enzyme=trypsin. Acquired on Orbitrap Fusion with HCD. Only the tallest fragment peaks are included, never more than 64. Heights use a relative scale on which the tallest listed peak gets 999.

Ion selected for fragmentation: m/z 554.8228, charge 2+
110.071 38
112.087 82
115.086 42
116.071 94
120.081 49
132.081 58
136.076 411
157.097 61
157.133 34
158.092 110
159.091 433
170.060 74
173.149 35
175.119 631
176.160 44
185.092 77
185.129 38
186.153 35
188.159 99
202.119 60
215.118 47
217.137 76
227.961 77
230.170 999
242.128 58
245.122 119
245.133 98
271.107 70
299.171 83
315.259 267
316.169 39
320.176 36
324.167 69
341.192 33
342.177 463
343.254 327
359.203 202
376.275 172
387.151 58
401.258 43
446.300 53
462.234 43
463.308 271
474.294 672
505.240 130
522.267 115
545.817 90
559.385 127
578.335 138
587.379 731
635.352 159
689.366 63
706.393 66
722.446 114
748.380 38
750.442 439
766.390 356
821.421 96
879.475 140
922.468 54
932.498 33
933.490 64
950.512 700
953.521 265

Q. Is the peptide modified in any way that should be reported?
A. Yes. To report: a TMT 6/10/11-plex tag on the N-terminus.

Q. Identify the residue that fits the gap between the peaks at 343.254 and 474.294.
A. The gap is 131.040, which matches methionine (M), residue mass 131.040.

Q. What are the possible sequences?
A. {"(+229.16)-IMLYPSR": 0.99}

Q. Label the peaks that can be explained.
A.
* 175.119 = y1
* 359.203 = y3
* 522.267 = y4
* 635.352 = y5
* 766.390 = y6
* 343.254 = b1
* 474.294 = b2
* 587.379 = b3
* 750.442 = b4
* 158.092 = y1-NH3
* 245.122 = y2-NH3
* 341.192 = y3-H2O
* 342.177 = y3-NH3
* 505.240 = y4-NH3
* 748.380 = y6-H2O
* 315.259 = a1
* 446.300 = a2
* 559.385 = a3
* 722.446 = a4
* 545.817 = precursor-H2O^2+
* 157.097 = internal PS-CO
* 185.092 = internal PS
* 217.137 = internal ML-CO
* 245.133 = internal ML
* 112.087 = immonium R-NH3
* 136.076 = immonium Y
* 230.170 = whole tag

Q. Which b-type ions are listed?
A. b1, b2, b3 and b4.

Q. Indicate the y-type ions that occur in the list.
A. y1, y3, y4, y5 and y6.